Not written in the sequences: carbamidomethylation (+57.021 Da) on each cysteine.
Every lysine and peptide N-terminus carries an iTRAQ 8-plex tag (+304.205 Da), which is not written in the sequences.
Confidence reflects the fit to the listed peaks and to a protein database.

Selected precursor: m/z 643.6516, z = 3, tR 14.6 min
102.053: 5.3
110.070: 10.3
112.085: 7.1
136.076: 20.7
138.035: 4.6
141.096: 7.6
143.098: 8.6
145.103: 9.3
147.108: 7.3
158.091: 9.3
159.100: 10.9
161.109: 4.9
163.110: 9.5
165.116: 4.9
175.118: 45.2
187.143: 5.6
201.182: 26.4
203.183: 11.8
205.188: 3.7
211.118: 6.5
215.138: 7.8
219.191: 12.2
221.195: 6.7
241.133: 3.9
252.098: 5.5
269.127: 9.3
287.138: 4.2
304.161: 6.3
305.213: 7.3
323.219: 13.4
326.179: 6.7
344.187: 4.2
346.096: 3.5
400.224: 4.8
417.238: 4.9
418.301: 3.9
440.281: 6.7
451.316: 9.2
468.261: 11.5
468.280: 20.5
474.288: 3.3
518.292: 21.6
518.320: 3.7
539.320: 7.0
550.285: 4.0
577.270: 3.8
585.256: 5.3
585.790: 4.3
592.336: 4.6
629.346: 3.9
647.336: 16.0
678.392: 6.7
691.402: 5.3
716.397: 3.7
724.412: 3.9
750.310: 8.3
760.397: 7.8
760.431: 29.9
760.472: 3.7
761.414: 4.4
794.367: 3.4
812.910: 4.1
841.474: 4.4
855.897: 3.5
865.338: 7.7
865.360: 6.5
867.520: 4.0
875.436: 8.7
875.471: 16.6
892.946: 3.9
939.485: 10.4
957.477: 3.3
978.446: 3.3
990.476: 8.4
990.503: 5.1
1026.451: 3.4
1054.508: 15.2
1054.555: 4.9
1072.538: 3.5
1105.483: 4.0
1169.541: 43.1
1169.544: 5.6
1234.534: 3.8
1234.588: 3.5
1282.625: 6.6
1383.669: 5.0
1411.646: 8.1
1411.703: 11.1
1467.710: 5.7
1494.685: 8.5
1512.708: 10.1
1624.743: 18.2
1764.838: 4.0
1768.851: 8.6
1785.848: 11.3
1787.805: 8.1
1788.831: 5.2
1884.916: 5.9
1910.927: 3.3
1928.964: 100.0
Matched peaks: y1 +R = 175.12, y2 +E = 304.16, y3 +L = 417.24, y4 +T = 518.29, y5 +E = 647.34, y6 +L = 760.43, y7 +D = 875.44, y8 +D = 990.48, y9 +D = 1105.48, y10 +E = 1234.53, b1 +Y = 468.28, b2 +A = 539.32, b5 +RED = 939.49, b6 +D = 1054.51, b7 +D = 1169.54, b8 +L = 1282.63, b9 +E = 1411.65, b10 +T = 1512.71, y1-NH3 = 158.09, y2-NH3 = 287.14, y3-NH3 = 400.22, b3-NH3 = 678.39, b10-H2O = 1494.69, a1 = 440.28, a9 = 1383.67, Y immonium = 136.08, whole tag = 305.21
Top candidate: YAREDDDLETLER
Probability correct: 0.99
Lower-ranked matches: nothing close
Modified residues: only the fixed ones
Calculated mass: 1927.9430 Da
Share of listed intensity explained: 37%
Bond coverage: 12 of 12

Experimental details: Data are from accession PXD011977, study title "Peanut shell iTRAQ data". The material is from Arachis hypogaea. Experimental condition: run type: fraction series; material: shell; extract: high-pH reversed-phase peptide fraction; itraq channels: mixed treatment conditions. Protease: trypsin. Instrument = TripleTOF 5600.